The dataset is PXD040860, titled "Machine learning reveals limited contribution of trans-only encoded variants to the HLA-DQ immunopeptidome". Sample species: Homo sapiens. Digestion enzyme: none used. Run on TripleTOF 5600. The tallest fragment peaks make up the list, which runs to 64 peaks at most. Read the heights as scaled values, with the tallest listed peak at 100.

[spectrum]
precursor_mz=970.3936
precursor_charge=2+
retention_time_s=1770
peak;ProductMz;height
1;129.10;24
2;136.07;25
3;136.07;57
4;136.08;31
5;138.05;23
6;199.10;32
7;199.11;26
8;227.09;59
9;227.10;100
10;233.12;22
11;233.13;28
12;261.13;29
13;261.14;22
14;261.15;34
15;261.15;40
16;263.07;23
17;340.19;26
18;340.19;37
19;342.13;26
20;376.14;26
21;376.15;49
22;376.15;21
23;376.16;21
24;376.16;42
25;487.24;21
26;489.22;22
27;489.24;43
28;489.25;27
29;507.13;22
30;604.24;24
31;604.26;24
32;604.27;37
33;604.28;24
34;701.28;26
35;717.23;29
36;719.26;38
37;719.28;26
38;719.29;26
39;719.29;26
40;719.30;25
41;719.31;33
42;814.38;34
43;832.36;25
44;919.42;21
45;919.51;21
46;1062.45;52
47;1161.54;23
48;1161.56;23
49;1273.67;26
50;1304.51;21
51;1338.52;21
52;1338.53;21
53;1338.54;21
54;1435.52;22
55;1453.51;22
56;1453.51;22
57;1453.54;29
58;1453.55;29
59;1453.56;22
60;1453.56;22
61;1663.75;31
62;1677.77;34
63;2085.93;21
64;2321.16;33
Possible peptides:
1. DPYLDDIDDEM(+15.99)DPEIE [firm, 99%]
Molecular formula: C81H118N16O37S; Monoisotopic mass: 1938.7565 Da; Precursor mass error: +8.3 ppm; Matched intensity: 29%; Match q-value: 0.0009; Protein's organism: Homo sapiens; Neutral mass: 1938.773 Da; Order not fixed by the main ion series: D1-Y3, E10-M11, P13-E14, I15-E16
Ion assignments:
  136.07 immonium Y
  1062.45 b9+
  376.15 b3+
  489.24 b4+
  604.27 internal PYLDD
  261.15 y2+
  814.38 b7-H2O+
  1453.54 b12+
  342.13 internal DPE
  340.19 internal PEI
  701.28 b6-H2O+
  719.29 b6+
  832.36 b7+
  604.26 b5+
  1435.52 b12-H2O+
  487.24 y4+
  1338.52 b11+